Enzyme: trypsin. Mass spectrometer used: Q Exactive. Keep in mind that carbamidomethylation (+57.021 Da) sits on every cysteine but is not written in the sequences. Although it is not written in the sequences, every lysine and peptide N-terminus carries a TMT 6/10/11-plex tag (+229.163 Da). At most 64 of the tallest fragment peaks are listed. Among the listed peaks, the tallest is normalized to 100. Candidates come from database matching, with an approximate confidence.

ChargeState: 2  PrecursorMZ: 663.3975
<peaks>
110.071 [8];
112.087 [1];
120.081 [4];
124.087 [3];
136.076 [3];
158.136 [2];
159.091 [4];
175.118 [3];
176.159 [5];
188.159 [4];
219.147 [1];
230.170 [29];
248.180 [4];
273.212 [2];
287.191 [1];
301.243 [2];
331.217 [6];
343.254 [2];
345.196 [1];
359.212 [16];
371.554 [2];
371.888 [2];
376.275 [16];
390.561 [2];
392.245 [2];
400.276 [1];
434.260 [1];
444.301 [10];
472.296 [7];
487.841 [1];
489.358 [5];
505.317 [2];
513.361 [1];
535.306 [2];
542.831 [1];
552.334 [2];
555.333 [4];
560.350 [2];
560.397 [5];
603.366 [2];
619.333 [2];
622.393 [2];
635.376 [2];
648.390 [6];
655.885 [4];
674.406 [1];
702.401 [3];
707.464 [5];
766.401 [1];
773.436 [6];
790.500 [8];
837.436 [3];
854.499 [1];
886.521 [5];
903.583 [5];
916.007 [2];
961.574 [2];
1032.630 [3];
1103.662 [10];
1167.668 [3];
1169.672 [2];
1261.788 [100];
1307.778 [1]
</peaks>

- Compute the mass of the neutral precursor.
  The value is 1324.780 Da, the product of (m/z − 1.00728) and 2.

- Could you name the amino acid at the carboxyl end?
  Lysine, written K.

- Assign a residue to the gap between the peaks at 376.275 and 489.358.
  The spacing of 113.083 matches leucine or isoleucine (L/I), whose residue mass is 113.084.

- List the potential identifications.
  1) EIM[Oxidation]FAIK 0.99

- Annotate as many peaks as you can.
  whole tag (230.170); b1 (359.212); y1 (376.275); a2 (444.301); y5-CH4SO (790.500); b2 (472.296); b5-CH4SO (773.436); a1 (331.217); y2 (489.358); y6-CH4SO (903.583); y3 (560.397); y4 (707.464); b6-CH4SO (886.521); b3-CH4SO (555.333); imm F (120.081); b4-CH4SO (702.401); b5 (837.436); b3 (619.333); y5 (854.499); b4 (766.401)

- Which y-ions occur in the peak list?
  y1, y2, y3, y4 and y5.

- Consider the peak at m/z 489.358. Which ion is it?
  m/z 489.358 is assigned as y2, that is, the last 2 residues (IK), charge 1+.